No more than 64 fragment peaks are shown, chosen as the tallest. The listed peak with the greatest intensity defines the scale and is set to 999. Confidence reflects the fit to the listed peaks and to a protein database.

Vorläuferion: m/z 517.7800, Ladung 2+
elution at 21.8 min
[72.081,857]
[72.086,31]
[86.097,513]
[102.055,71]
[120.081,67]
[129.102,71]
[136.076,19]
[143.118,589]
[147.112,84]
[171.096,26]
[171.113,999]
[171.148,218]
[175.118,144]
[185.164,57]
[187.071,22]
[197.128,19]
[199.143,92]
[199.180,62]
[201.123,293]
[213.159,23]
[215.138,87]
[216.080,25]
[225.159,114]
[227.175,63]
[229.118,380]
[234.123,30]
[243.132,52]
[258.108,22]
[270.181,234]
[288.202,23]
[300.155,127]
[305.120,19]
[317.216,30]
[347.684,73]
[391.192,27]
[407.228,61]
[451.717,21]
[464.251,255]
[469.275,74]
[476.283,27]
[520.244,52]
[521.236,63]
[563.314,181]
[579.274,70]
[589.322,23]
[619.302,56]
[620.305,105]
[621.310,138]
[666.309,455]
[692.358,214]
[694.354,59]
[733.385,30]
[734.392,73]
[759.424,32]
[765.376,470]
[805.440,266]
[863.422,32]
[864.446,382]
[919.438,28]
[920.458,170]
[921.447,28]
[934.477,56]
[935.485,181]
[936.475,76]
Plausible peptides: {"VAVVSDGPYK": "near certain"}
Modified residues: none
Calculated monoisotopic mass: 1033.5444 Da
Precursor mass error: +1.0 ppm
Intensity explained: 54%
Cleavages seen: 8 of 9
Neutral mass: 1033.545 Da
Order not fixed by the main ion series: P8-Y9
Assignments:
| m/z | ion |
|---|---|
| 147.11 | y1 |
| 407.23 | y3 |
| 464.25 | y4 |
| 579.27 | y5 |
| 666.31 | y6 |
| 765.38 | y7 |
| 864.45 | y8 |
| 935.49 | y9 |
| 171.11 | b2 |
| 270.18 | b3 |
| 129.10 | y1-H2O |
| 143.12 | a2 |
| 171.15 | int. VV-CO |
| 199.14 | int. VV |
| 72.08 | imm(V) |
| 136.08 | imm(Y) |

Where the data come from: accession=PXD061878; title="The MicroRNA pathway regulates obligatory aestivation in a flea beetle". The sample analysed here came from Psylliodes chrysocephalus. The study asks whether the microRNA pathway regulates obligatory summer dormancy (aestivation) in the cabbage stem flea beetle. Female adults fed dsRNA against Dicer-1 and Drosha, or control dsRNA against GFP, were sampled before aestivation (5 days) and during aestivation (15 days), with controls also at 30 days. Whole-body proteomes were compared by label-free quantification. Sample details: material: whole body, adult females (pool of 4). For digestion, trypsin was used. Spectra from Q Exactive, fragmentation method HCD.